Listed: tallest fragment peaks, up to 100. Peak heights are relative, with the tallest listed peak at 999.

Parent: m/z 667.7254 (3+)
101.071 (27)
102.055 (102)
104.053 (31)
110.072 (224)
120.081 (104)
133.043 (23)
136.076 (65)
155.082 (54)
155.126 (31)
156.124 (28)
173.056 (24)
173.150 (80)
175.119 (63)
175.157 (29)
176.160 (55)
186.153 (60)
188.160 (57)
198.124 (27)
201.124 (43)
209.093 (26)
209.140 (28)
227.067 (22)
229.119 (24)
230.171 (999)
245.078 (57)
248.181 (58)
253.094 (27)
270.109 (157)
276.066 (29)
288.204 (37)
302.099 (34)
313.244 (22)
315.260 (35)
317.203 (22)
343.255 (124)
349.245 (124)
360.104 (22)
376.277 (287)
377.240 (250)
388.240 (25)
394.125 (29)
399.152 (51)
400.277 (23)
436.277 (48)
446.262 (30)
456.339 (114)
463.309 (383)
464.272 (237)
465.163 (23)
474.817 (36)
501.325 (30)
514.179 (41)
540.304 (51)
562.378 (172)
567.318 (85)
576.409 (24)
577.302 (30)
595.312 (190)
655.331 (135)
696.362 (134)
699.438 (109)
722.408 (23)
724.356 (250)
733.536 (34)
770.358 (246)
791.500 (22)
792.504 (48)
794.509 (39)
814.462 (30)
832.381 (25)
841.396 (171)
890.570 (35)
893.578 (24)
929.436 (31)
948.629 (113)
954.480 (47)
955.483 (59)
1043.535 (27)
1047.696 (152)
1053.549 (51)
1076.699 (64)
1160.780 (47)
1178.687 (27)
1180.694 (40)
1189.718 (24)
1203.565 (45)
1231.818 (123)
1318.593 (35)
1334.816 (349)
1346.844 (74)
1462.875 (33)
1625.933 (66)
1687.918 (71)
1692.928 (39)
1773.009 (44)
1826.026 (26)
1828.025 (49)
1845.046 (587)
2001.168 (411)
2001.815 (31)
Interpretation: [TMT6plex]-FYDDAIVSQK[TMT6plex]K[TMT6plex] 0.99
Modified residues: a TMT 6/10/11-plex tag on the N-terminus, a TMT 6/10/11-plex tag on K10 and a TMT 6/10/11-plex tag on K11 | Formula: C84[13C]12H152N17[15N]3O25 | Precursor mass error: -0.4 ppm | Backbone bonds with an ion: 9 of 10 | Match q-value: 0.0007 | Protein's organism: Homo sapiens | Measured neutral mass: 2000.154 Da
Interpreted peaks: Imm-Q = 101.071, Imm-F = 120.081, Imm-Y = 136.076, whole tag = 230.171, internal-DDA = 302.099, a1 = 349.245, y1 = 376.277, b1 = 377.240, internal-YDD = 394.125, internal-YDDA = 465.163, y4(2+) = 474.817, b2 = 540.304, b3 = 655.331, y2 = 733.536, b4 = 770.358, b5 = 841.396, y4 = 948.629, b6 = 954.480, y5 = 1047.696, b7 = 1053.549, y6 = 1160.780, y7 = 1231.818, y8 = 1346.844, p = 2001.168

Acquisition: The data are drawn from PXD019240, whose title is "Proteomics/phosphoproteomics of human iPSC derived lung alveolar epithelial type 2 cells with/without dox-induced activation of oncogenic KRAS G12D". Sample: Homo sapiens. Recorded for this sample: strain: iPSC line with NKX2-1 GFP and SFTPC tdTomato reporters; material: iPSC-derived alveolar epithelial type 2 cells; genotype: doxycycline-inducible KRAS G12D in AAVS1; extract: whole proteome; tmt mix: doxycycline vs vehicle. Peptides were produced with trypsin as the protease. What were the spectra measured on? Q Exactive HF-X. Where isotope peaks gave a fragment's charge, it was converted to its singly charged m/z.